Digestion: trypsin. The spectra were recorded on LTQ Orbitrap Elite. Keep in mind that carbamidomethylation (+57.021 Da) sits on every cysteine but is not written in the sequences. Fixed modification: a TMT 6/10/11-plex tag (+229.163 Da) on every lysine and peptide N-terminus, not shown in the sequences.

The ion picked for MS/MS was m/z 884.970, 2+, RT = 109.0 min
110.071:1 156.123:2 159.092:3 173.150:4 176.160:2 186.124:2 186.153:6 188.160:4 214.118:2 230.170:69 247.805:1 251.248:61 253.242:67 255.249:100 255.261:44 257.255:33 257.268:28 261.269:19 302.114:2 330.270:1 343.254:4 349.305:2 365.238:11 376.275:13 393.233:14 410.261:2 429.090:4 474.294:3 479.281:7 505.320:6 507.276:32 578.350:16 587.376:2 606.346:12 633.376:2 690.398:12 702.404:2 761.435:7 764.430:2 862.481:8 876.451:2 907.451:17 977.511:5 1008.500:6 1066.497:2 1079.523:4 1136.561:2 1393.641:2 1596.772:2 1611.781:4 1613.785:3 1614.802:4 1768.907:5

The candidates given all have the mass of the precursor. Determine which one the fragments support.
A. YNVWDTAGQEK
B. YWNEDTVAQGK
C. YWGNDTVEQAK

A, YNVWDTAGQEK. The number of matched b and y ions is 13 for A, 3 for B and 3 for C.

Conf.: 99%
Annotated peaks:
mz,ion
376.28,y1+
505.32,y2+
633.38,y3+
690.40,y4+
761.44,y5+
862.48,y6+
977.51,y7+
393.23,b1+
507.28,b2+
606.35,b3+
907.45,b5+
1008.50,b6+
1136.56,b8+
365.24,a1+
479.28,a2+
578.35,a3+
876.45,prec-NH3++
159.09,imm W
230.17,whole tag